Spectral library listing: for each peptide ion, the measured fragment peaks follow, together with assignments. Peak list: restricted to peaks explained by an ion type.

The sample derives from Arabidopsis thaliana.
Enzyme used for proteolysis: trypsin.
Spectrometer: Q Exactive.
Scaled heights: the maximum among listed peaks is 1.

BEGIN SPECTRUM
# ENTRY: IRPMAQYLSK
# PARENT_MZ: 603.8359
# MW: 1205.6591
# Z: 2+
# mz,Height,Ion
147.113,0.41,y1
216.134,0.14,y2-H2O
234.145,0.66,y2
253.165,0.52,b2-NH3
270.193,0.21,b2
349.193,0.19,b6++
569.329,0.13,b5
697.382,0.76,b6
832.444,0.48,a7
860.447,1.00,b7
937.487,0.36,y8
973.523,0.79,b8
END SPECTRUM
Estimated confidence: 99%

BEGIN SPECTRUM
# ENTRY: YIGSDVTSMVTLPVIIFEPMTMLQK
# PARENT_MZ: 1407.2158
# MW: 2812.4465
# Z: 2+
# mz,Height,Ion
147.112,0.03,y1
242.148,0.03,int LQ
277.155,0.03,b2
310.209,0.03,int LPV
373.171,0.04,int IGSD
536.226,0.05,b5
635.294,0.03,b6
699.399,0.03,int PVIIFE
718.322,0.04,b7-H2O
848.429,0.42,y7
936.408,0.05,b9-H2O
977.475,0.10,y8
1053.486,0.04,b10
1124.545,0.18,y9
1154.551,0.05,b11
1237.620,0.18,y10
1249.605,0.08,b12-H2O
1350.688,0.04,y11
1546.822,1.00,y13
1659.911,0.18,y14
1860.018,0.17,y16
END SPECTRUM
Estimated confidence: 90%

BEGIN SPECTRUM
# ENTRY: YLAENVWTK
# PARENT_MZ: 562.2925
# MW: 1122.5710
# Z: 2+
# mz,Height,Ion
147.113,0.10,y1
173.092,0.04,int AE-CO
201.087,0.03,int AE
230.149,0.03,y2-H2O
248.160,0.11,y2
249.158,0.86,a2
277.158,0.21,b2
315.129,0.11,int AEN
414.198,0.14,int AENV
434.238,0.21,y3
647.349,0.12,y5
776.389,0.16,y6
847.429,1.00,y7
960.513,0.14,y8
END SPECTRUM
Estimated confidence: 99%

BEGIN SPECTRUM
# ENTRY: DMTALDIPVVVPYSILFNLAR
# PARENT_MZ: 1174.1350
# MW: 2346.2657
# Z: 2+
# mz,Height,Ion
173.092,0.01,int TA
175.116,0.02,y1
197.127,0.01,int PV
201.122,0.01,int SI
219.079,0.01,a2
229.116,0.01,int LD
247.073,0.02,b2
296.195,0.02,int PVV
300.152,0.02,int ALD
330.110,0.03,b3-H2O
348.120,0.04,b3
395.265,0.01,int PVVV
401.147,0.07,b4-H2O
401.201,0.05,int TALD
419.156,0.05,b4
504.245,0.01,a5
514.226,0.02,b5-H2O
532.239,0.04,b5
629.249,0.05,b6-H2O
647.266,0.13,b6
742.337,0.02,b7-H2O
760.344,0.04,b7
1193.658,0.22,y10
1292.729,0.11,y11
1391.793,0.06,y12
1490.860,0.03,y13
1587.914,1.00,y14
1700.999,0.05,y15
1816.026,0.08,y16
END SPECTRUM
Estimated confidence: 99%

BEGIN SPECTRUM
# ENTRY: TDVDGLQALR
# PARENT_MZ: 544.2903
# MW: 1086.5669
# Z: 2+
# mz,Height,Ion
173.056,0.05,int DG
175.119,0.12,y1
185.128,0.03,int AL
187.107,0.11,int DV-CO
189.086,0.21,a2
199.071,0.03,b2-H2O
215.104,0.06,int DV
217.082,0.48,b2
288.203,0.09,y2
316.150,0.04,b3
359.239,0.12,y3
487.298,0.18,y4
600.379,0.08,y5
640.374,0.05,y6-NH3
657.404,0.71,y6
772.429,1.00,y7
871.498,0.43,y8
986.520,0.13,y9
END SPECTRUM
Estimated confidence: 99%